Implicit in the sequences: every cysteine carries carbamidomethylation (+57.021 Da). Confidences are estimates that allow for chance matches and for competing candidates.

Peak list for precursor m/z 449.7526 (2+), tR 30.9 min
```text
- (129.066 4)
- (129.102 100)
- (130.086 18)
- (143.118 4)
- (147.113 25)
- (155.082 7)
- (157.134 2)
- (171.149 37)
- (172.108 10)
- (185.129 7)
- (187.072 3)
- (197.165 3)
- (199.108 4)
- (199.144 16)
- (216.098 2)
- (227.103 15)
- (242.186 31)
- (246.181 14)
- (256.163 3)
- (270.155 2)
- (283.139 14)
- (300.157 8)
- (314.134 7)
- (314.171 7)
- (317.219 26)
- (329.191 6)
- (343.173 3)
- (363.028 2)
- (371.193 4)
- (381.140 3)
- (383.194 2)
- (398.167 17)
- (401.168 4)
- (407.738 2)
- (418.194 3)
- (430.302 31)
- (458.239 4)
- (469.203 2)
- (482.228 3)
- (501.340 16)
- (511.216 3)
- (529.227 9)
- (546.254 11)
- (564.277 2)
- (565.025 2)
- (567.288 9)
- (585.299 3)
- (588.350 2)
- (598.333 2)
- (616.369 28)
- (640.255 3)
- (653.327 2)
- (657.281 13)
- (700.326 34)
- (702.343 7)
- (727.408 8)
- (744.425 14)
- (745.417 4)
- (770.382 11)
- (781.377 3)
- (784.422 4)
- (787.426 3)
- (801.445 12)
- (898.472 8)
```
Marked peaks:
129.102: y1-H2O
130.086: y1-NH3
147.113: y1
155.082: b2
246.181: y2
256.163: internal ALA
283.139: b3
300.157: internal DAL
317.219: y3
371.193: internal DALA
381.140: b4-NH3
398.167: b4
430.302: y4
469.203: b5
501.340: y5
564.277: b6-H2O
616.369: y6
653.327: b7
744.425: y7
784.422: y8-NH3
801.445: y8
Call: PGQDALAVK
Est. probability: 0.99
PTMs: none
Formula: C39H67N11O13
Intensity explained: 52%
Protein match: E3 SUMO-protein ligase ZBED1 (ZBED1, O96006)
Species: Homo sapiens
Order not fixed by the main ion series: none

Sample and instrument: This one is from Homo sapiens. Fragmentation was carried out by HCD.